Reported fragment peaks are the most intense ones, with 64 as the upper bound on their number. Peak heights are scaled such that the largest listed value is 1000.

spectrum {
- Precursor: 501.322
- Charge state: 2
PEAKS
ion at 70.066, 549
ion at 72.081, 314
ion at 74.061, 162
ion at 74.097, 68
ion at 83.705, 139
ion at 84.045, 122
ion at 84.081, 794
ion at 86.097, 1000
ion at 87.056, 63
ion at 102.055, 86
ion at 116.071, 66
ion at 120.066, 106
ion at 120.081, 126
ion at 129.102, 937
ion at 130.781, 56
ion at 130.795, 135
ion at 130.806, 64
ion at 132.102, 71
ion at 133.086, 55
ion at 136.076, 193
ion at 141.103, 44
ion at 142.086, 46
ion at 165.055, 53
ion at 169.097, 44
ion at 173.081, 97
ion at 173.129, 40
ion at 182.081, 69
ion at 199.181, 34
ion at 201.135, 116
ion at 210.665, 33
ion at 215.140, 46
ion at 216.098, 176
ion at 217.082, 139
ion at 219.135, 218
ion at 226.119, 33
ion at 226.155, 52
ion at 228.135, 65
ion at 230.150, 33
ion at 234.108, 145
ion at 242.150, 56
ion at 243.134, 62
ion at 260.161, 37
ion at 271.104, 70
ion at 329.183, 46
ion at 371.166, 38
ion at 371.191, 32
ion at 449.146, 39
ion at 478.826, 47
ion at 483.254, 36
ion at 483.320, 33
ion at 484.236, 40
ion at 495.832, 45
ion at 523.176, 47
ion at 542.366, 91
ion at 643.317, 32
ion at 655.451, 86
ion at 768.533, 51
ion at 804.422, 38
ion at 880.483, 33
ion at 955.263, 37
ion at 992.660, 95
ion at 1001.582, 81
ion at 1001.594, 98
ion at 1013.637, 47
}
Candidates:
* KTKAIILNT: firm, 99%
PTMs: none | Formula: C45H84N12O13 | Monoisotopic mass: 1000.6281 Da | Share of listed intensity explained: 38% | From protein: Kynurenine--oxoglutarate transaminase 3 (KYAT3, Q6YP21) | Protein positions: 207-215 | Neutral mass: 1000.629 Da | Order not fixed by the main ion series: K1-T2, K3-I5
Matched peaks: Imm-T at 74.061, Imm-K-NH3 at 84.081, Imm-L/I at 86.097, Imm-N at 87.056, y1-H2O+ at 102.055, y1+ at 120.066, y2-H2O+ at 216.098, y2-NH3+ at 217.082, b2+ at 230.150, y2+ at 234.108, y3-H2O+ at 329.183, b5+ at 542.366, b6+ at 655.451, b7+ at 768.533

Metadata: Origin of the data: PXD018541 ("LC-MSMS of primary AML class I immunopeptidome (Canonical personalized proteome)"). The sample comes from Homo sapiens. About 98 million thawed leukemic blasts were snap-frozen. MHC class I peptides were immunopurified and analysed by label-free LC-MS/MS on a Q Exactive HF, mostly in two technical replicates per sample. Sample details: material: leukemic blasts; clinical group: acute myeloid leukemia; extract: MHC class I peptides. No digest: the peptides were measured without adding a protease. These spectra were measured on Q Exactive HF.